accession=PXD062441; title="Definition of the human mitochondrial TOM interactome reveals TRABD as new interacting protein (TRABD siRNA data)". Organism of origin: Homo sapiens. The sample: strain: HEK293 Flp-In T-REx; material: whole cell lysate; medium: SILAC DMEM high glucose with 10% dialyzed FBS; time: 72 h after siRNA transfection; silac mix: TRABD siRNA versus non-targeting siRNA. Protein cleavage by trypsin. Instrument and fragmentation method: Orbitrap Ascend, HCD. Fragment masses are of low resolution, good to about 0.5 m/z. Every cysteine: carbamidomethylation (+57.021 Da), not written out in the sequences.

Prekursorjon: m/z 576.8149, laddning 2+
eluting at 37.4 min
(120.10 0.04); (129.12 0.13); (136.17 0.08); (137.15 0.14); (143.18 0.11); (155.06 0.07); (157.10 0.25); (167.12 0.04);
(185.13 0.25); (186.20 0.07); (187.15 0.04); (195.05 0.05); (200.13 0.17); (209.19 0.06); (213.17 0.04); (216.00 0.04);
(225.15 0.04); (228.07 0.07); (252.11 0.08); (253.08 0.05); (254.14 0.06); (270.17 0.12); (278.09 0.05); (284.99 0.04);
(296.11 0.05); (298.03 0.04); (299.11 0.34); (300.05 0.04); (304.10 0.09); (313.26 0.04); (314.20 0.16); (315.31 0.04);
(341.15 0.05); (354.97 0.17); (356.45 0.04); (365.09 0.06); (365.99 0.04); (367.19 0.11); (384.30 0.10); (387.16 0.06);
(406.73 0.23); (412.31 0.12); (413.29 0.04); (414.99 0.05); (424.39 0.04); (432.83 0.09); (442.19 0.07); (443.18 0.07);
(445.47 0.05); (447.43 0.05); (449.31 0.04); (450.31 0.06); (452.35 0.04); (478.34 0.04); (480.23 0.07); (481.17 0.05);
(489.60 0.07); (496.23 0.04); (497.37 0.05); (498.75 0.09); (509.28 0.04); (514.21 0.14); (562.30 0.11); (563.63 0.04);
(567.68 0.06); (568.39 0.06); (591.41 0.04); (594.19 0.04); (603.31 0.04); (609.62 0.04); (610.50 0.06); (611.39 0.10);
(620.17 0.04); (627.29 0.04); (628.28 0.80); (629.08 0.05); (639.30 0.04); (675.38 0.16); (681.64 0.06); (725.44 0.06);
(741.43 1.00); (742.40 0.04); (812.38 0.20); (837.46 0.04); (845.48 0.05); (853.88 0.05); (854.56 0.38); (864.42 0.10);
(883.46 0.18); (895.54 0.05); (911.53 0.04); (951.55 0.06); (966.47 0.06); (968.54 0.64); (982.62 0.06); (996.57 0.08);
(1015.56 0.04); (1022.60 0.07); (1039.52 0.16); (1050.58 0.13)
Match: LANLINAEER[Label:13C(6)15N(4)], probability 0.99
Modified residues: a heavy SILAC label on R10
Chemical formula: C42[13C]6H83N11[15N]4O17
Theoretical neutral mass: 1151.6174 Da
Error: -1.9 ppm
Matched intensity: 44%
Bond coverage: 8 of 9
Species: Homo sapiens
Ion assignments: 314.20 y2, 443.18 y3, 514.21 y4, 628.28 y5, 741.43 y6, 854.56 y7, 968.54 y8, 1039.52 y9, 299.11 b3, 412.31 b4, 496.23 y4-H2O, 837.46 y7-NH3, 157.10 a2, 384.30 a4, 185.13 y1 or b2, 413.29 b4 iso1, 742.40 y6 iso1